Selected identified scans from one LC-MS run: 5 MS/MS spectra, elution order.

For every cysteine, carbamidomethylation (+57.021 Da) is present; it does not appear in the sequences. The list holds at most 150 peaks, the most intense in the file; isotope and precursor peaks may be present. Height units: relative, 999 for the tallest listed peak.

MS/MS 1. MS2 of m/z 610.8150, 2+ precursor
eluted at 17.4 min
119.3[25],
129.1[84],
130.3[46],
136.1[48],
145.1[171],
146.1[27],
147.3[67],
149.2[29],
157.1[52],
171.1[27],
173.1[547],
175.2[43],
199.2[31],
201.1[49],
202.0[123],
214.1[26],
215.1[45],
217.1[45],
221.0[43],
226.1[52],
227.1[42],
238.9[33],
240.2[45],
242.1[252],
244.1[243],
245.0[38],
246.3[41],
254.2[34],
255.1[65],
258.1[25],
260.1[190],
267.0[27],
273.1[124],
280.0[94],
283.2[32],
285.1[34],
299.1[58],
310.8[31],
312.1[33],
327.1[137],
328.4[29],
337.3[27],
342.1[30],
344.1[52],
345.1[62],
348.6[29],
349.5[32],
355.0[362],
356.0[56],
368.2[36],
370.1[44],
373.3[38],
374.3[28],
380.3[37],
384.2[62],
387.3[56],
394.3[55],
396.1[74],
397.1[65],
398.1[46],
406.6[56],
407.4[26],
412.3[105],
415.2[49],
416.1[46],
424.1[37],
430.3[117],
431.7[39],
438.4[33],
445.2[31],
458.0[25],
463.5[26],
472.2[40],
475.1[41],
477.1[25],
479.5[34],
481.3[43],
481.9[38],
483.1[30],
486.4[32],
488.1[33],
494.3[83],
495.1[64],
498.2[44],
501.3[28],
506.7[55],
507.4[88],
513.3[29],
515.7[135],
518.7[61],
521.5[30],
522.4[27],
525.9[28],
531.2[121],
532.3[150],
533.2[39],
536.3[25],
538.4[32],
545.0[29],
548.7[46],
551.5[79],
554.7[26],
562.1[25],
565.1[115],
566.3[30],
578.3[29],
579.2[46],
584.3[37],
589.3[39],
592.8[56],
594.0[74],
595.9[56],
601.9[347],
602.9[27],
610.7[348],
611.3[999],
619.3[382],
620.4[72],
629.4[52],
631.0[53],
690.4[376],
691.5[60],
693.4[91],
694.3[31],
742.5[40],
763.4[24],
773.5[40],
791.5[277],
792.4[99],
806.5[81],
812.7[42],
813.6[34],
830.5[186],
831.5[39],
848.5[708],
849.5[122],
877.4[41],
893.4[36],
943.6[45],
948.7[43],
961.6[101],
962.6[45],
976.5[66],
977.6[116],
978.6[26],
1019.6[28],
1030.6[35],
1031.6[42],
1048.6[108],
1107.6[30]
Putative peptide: TASLGTASGTAQR
P(correct): 99%
Other candidates: none in contention
Chemical formula: C48H85N17O20
Peaks accounted for:
| m/z | ion |
|---|---|
| 145.1 | a2 |
| 157.1 | y1-H2O |
| 173.1 | b2 |
| 175.2 | y1 |
| 242.1 | b3-H2O |
| 260.1 | b3 |
| 373.3 | b4 |
| 412.3 | b5-H2O |
| 430.3 | b5 |
| 513.3 | b6-H2O |
| 531.2 | b6 |
| 532.3 | y5 |
| 533.2 | y5 iso1 |
| 584.3 | b7-H2O |
| 601.9 | precursor-H2O^2 |
| 619.3 | y6 |
| 620.4 | y6 iso1 |
| 690.4 | y7 |
| 691.5 | y7 iso1 |
| 791.5 | y8 |
| 792.4 | y8 iso1 |
| 848.5 | y9 |
| 849.5 | y9 iso1 |
| 961.6 | y10 |
| 962.6 | y10 iso1 |
| 1048.6 | y11 |

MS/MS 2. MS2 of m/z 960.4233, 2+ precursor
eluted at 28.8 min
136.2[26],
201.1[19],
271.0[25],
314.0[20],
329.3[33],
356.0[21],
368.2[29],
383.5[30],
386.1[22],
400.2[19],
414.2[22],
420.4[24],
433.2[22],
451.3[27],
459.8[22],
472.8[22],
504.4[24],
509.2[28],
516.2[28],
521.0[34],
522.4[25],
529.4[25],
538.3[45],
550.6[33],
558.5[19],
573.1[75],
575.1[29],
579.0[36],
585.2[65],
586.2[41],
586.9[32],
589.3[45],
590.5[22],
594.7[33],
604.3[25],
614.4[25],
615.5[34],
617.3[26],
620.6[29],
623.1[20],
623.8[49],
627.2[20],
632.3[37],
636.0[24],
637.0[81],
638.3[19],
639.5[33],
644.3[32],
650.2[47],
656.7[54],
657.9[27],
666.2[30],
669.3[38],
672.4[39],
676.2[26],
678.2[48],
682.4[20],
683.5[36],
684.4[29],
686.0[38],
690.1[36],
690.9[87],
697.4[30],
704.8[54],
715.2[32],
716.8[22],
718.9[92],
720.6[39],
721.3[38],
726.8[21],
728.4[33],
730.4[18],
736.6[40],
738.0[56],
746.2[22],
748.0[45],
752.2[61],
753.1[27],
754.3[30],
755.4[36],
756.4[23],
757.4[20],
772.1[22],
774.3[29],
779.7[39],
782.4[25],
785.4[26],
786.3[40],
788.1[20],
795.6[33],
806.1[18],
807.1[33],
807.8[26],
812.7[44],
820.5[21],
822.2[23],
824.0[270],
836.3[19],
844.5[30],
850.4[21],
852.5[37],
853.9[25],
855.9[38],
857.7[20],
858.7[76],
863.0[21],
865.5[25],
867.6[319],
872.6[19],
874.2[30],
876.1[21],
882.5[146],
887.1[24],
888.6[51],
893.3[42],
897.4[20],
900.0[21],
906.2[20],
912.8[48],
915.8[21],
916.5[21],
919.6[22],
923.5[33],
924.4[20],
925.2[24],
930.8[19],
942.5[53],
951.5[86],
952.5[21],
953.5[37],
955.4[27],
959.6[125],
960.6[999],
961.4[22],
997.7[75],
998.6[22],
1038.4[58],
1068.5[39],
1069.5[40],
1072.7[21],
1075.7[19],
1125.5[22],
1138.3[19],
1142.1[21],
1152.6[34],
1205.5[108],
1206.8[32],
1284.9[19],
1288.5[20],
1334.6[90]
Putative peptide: ADSPNTEHADSYGAESIR
P(correct): 99%
Other candidates: none in contention
Chemical formula: C78H118N24O33 | Species: Methylorubrum extorquens
Peaks accounted for:
| m/z | ion |
|---|---|
| 136.2 | immonium Y |
| 504.4 | y4 |
| 614.4 | y6-H2O |
| 632.3 | y6 |
| 697.4 | b7-H2O |
| 715.2 | b7 |
| 795.6 | y7 |
| 824.0 | y15^2 |
| 852.5 | b8 |
| 865.5 | y8-NH3 |
| 867.6 | y16^2 |
| 882.5 | y8 |
| 923.5 | b9 |
| 924.4 | b9 iso1 |
| 951.5 | precursor-H2O^2 |
| 1038.4 | b10 |
| 1068.5 | y10 |
| 1125.5 | b11 |
| 1205.5 | y11 |
| 1288.5 | b12 |
| 1334.6 | y12 |

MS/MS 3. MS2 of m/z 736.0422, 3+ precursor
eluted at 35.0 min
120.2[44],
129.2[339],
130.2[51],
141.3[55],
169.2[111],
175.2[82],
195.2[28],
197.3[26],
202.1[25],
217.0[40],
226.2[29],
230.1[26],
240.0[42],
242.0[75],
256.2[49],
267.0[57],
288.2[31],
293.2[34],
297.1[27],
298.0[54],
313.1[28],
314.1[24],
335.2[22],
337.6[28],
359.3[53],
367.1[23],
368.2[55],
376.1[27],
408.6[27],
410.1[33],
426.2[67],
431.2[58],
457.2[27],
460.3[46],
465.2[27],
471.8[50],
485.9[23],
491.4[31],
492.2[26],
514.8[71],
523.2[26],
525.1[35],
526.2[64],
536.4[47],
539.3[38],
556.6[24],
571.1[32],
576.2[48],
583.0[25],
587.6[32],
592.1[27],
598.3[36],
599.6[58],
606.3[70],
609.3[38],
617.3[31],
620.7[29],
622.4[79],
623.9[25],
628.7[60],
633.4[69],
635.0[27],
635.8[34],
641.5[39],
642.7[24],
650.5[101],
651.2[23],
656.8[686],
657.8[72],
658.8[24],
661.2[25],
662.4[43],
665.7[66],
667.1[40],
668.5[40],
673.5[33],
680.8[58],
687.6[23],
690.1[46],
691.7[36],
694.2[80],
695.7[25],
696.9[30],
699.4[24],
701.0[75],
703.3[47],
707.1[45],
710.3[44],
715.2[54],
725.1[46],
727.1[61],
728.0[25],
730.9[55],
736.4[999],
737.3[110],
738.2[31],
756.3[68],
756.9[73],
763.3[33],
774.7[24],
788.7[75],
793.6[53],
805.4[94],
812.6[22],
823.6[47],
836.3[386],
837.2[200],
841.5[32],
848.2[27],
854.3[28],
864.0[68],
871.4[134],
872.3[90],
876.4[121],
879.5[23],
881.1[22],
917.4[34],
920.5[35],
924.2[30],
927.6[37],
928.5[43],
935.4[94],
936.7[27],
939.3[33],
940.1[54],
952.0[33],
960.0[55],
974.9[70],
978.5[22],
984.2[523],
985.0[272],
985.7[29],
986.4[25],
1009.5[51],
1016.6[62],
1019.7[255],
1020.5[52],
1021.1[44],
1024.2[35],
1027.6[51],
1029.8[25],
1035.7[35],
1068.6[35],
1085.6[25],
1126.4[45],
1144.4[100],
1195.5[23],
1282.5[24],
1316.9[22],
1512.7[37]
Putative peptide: APAPQAPQYRPAQGNLDAQGR
P(correct): 99%
Other candidates: none in contention
Chemical formula: C94H148N32O30 | Species: Methylorubrum extorquens
Peaks accounted for:
| m/z | ion |
|---|---|
| 169.2 | b2 |
| 175.2 | y1 |
| 240.0 | b3 |
| 431.2 | y4 |
| 465.2 | b5 |
| 536.4 | b6 |
| 633.4 | b7 |
| 656.8 | y18^3 |
| 756.3 | y7-NH3 |
| 836.3 | y15^2 |
| 871.4 | y16^2 |
| 935.4 | y17^2 |
| 984.2 | y18^2 |
| 1016.6 | b20^2 |
| 1019.7 | y19^2 |

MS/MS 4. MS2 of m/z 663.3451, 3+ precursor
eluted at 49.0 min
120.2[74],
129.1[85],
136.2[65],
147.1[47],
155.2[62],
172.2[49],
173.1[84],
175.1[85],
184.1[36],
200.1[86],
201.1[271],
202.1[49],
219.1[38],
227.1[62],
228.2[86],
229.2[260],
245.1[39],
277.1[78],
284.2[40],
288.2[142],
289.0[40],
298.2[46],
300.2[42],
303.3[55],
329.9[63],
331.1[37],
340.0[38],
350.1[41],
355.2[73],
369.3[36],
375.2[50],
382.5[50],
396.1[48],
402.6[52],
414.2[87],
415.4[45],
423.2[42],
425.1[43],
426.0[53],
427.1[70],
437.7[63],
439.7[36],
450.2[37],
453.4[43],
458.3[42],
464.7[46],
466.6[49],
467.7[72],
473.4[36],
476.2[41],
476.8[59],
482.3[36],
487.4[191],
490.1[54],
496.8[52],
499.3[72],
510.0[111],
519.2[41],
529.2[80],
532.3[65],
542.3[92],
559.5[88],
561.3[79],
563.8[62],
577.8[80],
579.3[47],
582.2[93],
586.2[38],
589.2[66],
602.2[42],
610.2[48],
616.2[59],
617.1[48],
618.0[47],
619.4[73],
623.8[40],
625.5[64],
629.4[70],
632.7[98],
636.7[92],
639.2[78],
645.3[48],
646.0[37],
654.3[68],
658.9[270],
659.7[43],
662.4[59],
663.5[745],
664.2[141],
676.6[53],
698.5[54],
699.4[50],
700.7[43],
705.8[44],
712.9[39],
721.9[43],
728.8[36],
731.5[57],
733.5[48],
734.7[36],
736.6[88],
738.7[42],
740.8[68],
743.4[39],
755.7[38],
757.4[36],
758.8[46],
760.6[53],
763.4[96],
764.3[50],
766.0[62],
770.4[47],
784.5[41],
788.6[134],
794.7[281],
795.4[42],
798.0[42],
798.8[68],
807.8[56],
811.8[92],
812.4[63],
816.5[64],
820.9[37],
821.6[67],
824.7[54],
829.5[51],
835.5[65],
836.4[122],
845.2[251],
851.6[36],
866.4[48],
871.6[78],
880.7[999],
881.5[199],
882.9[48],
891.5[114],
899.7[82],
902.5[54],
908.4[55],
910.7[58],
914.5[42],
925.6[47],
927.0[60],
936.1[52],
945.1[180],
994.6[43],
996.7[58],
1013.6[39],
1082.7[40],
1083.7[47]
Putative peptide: VEATGSRPAEVGAFELAQR
P(correct): 99%
Other candidates: none in contention
Chemical formula: C85H138N26O29
Peaks accounted for:
| m/z | ion |
|---|---|
| 120.2 | immonium F |
| 175.1 | y1 |
| 201.1 | a2 or b4^2 |
| 229.2 | b2 |
| 300.2 | b3 |
| 303.3 | y2 |
| 458.3 | b5 |
| 487.4 | y4 |
| 763.4 | y6 |
| 764.3 | y6 iso1 |
| 794.7 | y15^2 |
| 845.2 | y16^2 |
| 880.7 | y17^2 |
| 891.5 | y8 |
| 945.1 | y18^2 |

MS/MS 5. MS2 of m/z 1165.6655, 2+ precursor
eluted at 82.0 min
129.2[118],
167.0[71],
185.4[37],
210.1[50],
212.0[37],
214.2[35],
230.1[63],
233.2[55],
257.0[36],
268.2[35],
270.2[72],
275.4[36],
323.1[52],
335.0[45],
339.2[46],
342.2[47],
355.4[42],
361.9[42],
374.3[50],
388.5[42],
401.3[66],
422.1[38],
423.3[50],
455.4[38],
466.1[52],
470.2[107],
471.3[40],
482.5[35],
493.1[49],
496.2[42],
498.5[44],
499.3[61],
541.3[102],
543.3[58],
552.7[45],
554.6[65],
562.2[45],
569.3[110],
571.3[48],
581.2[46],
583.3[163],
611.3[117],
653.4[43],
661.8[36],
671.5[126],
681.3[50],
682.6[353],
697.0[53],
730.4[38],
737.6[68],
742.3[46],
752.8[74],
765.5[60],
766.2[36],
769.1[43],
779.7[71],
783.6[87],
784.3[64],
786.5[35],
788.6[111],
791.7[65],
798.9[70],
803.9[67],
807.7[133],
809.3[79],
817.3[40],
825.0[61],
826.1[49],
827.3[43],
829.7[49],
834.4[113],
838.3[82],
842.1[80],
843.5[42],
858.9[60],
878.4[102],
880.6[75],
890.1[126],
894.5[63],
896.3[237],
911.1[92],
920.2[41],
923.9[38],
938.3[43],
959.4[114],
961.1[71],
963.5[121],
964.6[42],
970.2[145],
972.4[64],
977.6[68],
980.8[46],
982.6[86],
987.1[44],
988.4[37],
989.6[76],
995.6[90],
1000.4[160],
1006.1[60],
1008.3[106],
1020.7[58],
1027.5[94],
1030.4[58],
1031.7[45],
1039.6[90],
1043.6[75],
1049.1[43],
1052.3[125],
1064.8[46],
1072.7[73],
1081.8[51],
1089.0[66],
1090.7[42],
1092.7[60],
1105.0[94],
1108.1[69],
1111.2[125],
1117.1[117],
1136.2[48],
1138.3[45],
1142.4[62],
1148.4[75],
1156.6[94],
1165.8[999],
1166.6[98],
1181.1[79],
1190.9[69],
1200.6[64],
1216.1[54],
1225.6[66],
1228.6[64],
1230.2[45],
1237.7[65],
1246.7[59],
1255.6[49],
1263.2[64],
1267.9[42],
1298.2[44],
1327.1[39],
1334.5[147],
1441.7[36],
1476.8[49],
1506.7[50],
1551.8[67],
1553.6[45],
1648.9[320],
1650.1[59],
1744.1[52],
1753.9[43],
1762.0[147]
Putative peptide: VKLEVLPSFELADLSDVSIKK
P(correct): 99%
Other candidates: none in contention
Chemical formula: C107H180N24O33 | Species: Methylorubrum extorquens
Peaks accounted for:
| m/z | ion |
|---|---|
| 129.2 | y1-H2O |
| 210.1 | b2-H2O |
| 275.4 | y2 |
| 323.1 | b3-H2O |
| 470.2 | b4 |
| 471.3 | b4 iso1 |
| 541.3 | a5 |
| 569.3 | b5 |
| 682.6 | b6 |
| 825.0 | y15^2 |
| 995.6 | b9-H2O or y18^2 |
| 1052.3 | y19^2 |
| 1156.6 | precursor-H2O^2 |
| 1237.7 | b11-H2O |
| 1255.6 | b11 |
| 1441.7 | b13 |
| 1551.8 | y14 |
| 1648.9 | y15 |
| 1650.1 | y15 iso1 |
| 1762.0 | y16 |

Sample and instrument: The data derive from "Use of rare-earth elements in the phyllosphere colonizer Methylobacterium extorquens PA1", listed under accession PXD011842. The sample under study is from Methylorubrum extorquens PA1. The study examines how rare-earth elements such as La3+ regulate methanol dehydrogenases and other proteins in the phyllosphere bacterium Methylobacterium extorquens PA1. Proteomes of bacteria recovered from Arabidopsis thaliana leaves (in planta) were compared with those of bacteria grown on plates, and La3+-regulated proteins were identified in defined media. Sample details: strain: PA1; material: bacterial cells. The sample was digested using trypsin. MS instrument: Orbitrap Fusion | fragmentation: HCD. Expect fragment mass errors of up to 0.5 m/z.